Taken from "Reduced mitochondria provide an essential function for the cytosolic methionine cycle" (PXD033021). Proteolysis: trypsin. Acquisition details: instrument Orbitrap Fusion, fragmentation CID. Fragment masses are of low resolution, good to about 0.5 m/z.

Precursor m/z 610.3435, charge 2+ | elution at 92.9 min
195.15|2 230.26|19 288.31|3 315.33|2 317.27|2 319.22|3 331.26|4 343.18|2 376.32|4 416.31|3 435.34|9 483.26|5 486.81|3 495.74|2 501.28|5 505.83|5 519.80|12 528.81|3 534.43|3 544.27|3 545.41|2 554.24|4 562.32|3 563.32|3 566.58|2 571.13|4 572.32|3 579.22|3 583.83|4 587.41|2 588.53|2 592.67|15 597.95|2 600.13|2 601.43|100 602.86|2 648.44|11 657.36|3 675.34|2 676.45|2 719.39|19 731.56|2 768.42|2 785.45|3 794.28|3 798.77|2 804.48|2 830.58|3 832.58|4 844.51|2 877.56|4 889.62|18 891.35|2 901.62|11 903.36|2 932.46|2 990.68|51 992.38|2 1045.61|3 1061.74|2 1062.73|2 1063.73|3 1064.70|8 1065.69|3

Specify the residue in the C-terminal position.
R, that is, arginine.

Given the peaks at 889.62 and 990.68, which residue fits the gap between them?
Difference 101.06, in line with threonine (T) (residue mass 101.05).

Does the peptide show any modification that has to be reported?
The answer is no.

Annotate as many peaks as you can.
[(288.31, "y2 +LR"), (435.34, "y3 +F"), (534.43, "y4 +V"), (648.44, "y5 +N"), (719.39, "y6 +A"), (832.58, "y7 +L"), (889.62, "y8 +G"), (990.68, "y9 +T"), (230.26, "b2 +TQ"), (331.26, "b3 +T"), (501.28, "b5 +GL"), (572.32, "b6 +A"), (785.45, "b8 +NV"), (932.46, "b9 +F"), (1045.61, "b10 +L"), (483.26, "b5-H2O"), (768.42, "b8-NH3"), (601.43, "parent-H2O 2+")]

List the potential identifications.
TQTGLANVFLR (99%)

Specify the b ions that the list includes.
b2, b3, b5, b6, b8, b9 and b10.

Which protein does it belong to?
Rho-related protein rac1A (PAPYR_7226, A0ABQ8UJ44), residues 190 to 200.

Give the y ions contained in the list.
y2, y3, y4, y5, y6, y7, y8 and y9.

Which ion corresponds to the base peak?
m/z 601.43 represents parent-H2O 2+, namely the whole peptide after loss of water.